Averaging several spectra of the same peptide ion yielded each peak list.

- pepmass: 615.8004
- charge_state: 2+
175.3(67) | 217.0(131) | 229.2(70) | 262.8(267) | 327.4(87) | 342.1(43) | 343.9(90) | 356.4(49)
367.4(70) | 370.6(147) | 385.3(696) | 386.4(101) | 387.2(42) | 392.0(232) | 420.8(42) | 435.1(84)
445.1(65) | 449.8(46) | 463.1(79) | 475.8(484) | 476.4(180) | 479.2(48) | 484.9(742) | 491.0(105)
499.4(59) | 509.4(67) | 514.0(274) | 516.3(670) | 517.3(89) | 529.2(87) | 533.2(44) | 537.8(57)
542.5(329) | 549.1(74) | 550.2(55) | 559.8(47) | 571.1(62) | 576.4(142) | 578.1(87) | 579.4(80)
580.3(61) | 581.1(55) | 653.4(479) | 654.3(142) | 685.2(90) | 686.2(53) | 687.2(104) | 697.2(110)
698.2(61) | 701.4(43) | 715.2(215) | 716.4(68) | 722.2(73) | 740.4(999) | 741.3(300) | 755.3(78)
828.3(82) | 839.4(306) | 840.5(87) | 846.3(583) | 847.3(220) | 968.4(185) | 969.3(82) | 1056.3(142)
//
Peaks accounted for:
y3 +PLR 385.3
y4 +M 516.3
y5 +H 653.4
y5++ 327.4
y6 +S 740.4
y6++ 370.6
y7 +V 839.4
y8 +E 968.4
y8++ 484.9
y9++ +D 542.5
b2 +FD 262.8
b3 +E 392.0
b4 +V 491.0
b5 +S 578.1
b6 +H 715.2
b7 +M 846.3
b9 +PL 1056.3
y6-H2O 722.2
y8-H2O++ 475.8
b6-H2O 697.2
b7-H2O 828.3
a4 463.1
a6 687.2
y3 isotope 386.4
y4 isotope 517.3
y5 isotope 654.3
b6-H2O isotope 698.2
y6 isotope 741.3
y7 isotope 840.5
b7 isotope 847.3
y8 isotope 969.3
Candidate: FDEVSHMPLR
Reliability: 99%
Lower-ranked matches: none
Theoretical neutral mass: 1229.5863 Da | Explained intensity: 77% | Cleavages seen: 8 of 9 | Source protein: Putative glycine--tRNA ligase (grs1, Q10179) | Protein's organism: Schizosaccharomyces pombe | Residues whose order the peaks leave open: P8-L9

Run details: Biological source: Schizosaccharomyces pombe. Which fragmentation method? CID. Fragments were measured at unit resolution, so match them within 0.5 m/z.